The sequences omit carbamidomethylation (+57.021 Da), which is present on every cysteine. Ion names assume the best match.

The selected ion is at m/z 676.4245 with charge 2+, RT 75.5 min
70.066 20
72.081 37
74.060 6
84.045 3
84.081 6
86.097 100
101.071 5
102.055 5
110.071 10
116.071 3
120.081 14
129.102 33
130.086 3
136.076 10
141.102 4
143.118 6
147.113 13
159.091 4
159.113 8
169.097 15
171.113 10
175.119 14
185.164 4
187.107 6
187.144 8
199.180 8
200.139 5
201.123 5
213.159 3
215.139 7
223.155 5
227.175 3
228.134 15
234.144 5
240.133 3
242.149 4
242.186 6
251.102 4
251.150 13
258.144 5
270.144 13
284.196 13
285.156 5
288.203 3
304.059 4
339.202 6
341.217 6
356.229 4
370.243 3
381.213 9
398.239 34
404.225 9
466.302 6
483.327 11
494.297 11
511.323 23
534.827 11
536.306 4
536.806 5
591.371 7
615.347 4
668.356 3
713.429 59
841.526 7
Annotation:
175.119	y1
404.225	y3
713.429	y6
841.526	y7
534.827	y9^2
591.371	y10^2
171.113	b2
284.196	b3
398.239	b4
511.323	b5
381.213	b4-NH3
494.297	b5-NH3
466.302	b9-NH3^2
143.118	a2
370.243	a4
483.327	a5
185.164	internal-LV-CO
199.180	internal-LI-CO
200.139	internal-IN-CO
201.123	internal-VT
213.159	internal-LV
227.175	internal-LI
228.134	internal-IN
242.186	internal-LK
341.217	internal-LIN
356.229	internal-NLK
70.066	imm P
72.081	imm V
74.060	imm T
84.045	imm Q-NH3
84.081	imm K-NH3
86.097	imm L/I
101.071	imm Q
Candidate sequences: {"GLINLKPLVTQR": 0.99}
Mods: none
Chemical formula: C61H110N18O16
Theoretical neutral mass: 1350.8347 Da
Mass error: -0.2 ppm
Bond coverage: 7 of 11
Precursor neutral mass: 1350.834 Da
Order taken from the database: G1-L2, P7-V9, T10-Q11

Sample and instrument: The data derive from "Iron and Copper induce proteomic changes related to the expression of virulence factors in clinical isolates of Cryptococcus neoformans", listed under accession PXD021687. Sample: Cryptococcus neoformans VNI. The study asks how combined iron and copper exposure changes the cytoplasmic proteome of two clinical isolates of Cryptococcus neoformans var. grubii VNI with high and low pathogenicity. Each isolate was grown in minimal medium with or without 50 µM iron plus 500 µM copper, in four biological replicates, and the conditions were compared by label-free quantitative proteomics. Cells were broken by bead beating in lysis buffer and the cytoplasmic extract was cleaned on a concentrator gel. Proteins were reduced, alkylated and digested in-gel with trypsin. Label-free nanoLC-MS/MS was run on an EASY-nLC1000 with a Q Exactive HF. The sample: strain: clinical isolate 2807 (VNI); material: cytoplasmic protein extract of yeast cells; medium: minimal medium. Cleavage enzyme: trypsin. MS used: Q Exactive HF.